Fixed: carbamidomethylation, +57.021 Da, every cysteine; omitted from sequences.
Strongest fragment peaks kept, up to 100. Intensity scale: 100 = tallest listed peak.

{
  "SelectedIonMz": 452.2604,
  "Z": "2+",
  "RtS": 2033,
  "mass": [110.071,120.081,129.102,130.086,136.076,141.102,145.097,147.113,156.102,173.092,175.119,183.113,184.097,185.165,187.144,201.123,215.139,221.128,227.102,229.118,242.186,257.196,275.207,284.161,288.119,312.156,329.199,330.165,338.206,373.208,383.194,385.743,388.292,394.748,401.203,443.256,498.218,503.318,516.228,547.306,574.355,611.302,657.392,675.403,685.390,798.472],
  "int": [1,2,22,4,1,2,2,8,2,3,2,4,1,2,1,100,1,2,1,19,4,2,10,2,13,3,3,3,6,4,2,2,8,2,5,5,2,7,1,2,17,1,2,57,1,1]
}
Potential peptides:
* DLTADIKK, 99%
PTMs: none | Molecular formula: C39H70N10O14 | Calculated mass: 902.5073 Da | Precursor error: -1.2 ppm | Bond coverage: 7 of 7 | From protein: Syntaxin-1B (STX1B, P61266) | Position in protein: 76-83 | Observed mass: 902.506 Da | Peptide ends: one end was not made by the enzyme
Fragment ions: 129.102 y1-18; 130.086 y1-17; 145.097 TA-28 internal; 147.113 y1; 173.092 TA internal; 187.144 LT-28 internal; 201.123 a2; 215.139 LT internal; 229.118 b2; 242.186 IK internal; 257.196 y2-18; 275.207 y2; 288.119 TAD internal; 312.156 b3-18; 329.199 y6-18(2+); 330.165 b3; 338.206 y6(2+); 373.208 a4; 383.194 b4-18; 385.743 y7-18(2+); 388.292 y3; 394.748 y7(2+); 401.203 b4; 443.256 precursor-18(2+); 498.218 b5-18; 503.318 y4; 516.228 b5; 574.355 y5; 611.302 b6-18; 657.392 y6-18; 675.403 y6

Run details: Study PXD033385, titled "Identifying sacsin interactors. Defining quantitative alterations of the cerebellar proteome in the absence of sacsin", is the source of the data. Species in the dataset: Homo sapiens and Mus musculus. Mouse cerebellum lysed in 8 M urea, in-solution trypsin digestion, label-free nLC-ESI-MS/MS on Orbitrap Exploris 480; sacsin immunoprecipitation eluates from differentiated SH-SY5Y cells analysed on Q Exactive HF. Experimental condition: strain: C57BL/6; material: cerebellum; genotype: Sacs knockout; extract: whole tissue lysate (8 M urea); method: Orbitrap Exploris 480. Cleaved with trypsin. Spectra were acquired by HCD fragmentation.